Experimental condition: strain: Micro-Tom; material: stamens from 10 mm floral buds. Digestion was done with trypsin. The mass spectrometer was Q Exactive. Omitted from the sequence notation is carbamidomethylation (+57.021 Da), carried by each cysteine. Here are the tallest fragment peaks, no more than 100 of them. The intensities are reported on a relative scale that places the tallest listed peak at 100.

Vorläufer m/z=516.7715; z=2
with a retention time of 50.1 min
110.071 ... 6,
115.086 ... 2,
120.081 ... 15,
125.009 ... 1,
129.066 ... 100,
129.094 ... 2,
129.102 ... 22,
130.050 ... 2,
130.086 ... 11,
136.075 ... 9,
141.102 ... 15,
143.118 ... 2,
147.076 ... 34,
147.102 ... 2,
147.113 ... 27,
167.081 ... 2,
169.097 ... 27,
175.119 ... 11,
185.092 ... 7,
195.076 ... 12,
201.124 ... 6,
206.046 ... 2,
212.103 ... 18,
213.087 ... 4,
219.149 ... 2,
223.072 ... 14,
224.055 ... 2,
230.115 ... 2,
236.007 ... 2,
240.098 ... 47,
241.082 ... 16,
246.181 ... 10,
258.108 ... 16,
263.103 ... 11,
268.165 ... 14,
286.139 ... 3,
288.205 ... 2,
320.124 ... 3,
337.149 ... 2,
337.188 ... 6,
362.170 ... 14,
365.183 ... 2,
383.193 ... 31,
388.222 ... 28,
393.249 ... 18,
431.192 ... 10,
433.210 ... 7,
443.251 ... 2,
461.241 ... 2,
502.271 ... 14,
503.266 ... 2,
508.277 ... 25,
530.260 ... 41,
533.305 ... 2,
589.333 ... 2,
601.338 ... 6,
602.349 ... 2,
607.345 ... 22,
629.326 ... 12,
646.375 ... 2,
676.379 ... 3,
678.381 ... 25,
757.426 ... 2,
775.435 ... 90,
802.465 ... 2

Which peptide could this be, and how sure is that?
{"EQPAVDFVK": "99%"}

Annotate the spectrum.
120.081 imm. F
129.102 y1-H2O
130.086 y1-NH3
141.102 int. PA-CO
147.113 y1
169.097 int. PA
230.115 a2
240.098 b2-H2O
241.082 b2-NH3
246.181 y2
258.108 b2
263.103 int. DF
268.165 int. PAV
286.139 int. AVD
337.149 b3-H2O
362.170 int. VDF
383.193 int. PAVD
388.222 y7²⁺
393.249 y3
433.210 int. AVDF
461.241 int. VDFV
508.277 y4
530.260 int. PAVDF
589.333 y5-H2O
607.345 y5
629.326 int. PAVDFV
678.381 y6
757.426 y7-H2O
775.435 y7